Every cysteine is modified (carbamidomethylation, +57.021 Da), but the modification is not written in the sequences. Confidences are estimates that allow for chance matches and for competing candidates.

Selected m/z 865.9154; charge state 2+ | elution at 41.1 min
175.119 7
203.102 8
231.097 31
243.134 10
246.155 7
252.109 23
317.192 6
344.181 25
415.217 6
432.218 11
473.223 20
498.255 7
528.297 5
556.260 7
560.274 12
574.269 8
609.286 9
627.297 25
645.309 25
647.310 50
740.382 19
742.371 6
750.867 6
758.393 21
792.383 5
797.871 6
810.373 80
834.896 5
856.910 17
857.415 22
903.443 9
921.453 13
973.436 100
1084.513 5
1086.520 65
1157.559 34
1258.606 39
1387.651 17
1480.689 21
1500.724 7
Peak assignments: [(175.119, "y1"), (246.155, "y2"), (317.192, "y3"), (432.218, "y4"), (560.274, "y5"), (647.310, "y6"), (810.373, "y7"), (973.436, "y8"), (1086.520, "y9"), (1157.559, "y10"), (1258.606, "y11"), (1387.651, "y12"), (1500.724, "y13"), (750.867, "y13++"), (231.097, "b2"), (344.181, "b3"), (473.223, "b4"), (574.269, "b5"), (645.309, "b6"), (758.393, "b7"), (921.453, "b8"), (1084.513, "b9"), (556.260, "b5-H2O"), (627.297, "b6-H2O"), (740.382, "b7-H2O"), (903.443, "b8-H2O"), (203.102, "a2"), (856.910, "parent-H2O++"), (243.134, "int. EL"), (415.217, "int. LETA"), (857.415, "parent-H2O++ isotope")]
Assignment: TELETALYYSQDAAR, very strong
Precursor mass error: +0.2 ppm
Share of listed intensity explained: 89%

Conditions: Sample details: run type: standard. Method used for fragmentation: HCD. The sample consists of synthetic peptides.